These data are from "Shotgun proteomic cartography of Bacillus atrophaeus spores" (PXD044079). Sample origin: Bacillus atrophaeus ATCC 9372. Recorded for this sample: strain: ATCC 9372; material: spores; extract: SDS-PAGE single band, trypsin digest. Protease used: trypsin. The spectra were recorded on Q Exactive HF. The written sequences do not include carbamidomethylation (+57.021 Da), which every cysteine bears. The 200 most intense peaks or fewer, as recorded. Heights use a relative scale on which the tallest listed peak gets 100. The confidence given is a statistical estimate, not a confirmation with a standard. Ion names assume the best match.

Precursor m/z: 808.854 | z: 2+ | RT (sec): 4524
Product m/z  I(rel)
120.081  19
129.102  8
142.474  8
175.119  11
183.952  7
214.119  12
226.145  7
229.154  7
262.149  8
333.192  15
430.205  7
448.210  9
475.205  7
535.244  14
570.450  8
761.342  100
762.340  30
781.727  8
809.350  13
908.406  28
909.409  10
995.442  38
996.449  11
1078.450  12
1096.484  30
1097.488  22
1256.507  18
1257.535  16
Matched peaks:
175.119 y1
262.149 y2
448.210 y4
535.244 y5
761.342 y7
908.406 y8
995.442 y9
1096.484 y10
1256.507 y11
214.119 b3
430.205 y4-18
129.102 a2
120.081 imm(F)
762.340 y7 iso1
909.409 y8 iso1
996.449 y9 iso1
1097.488 y10 iso1
First choice: VGGFCTSFPESGESR (0.99)
Elemental formula: C68H101N19O25S
Calculated mass: 1615.6937 Da
Bonds covered: 10 of 14
From protein: Oligoendopeptidase F (BATR1942_14395, A0ABN3ZHZ2)
Position in protein: 353-367
Protein's organism: Bacillus atrophaeus
Measured neutral mass: 1615.693 Da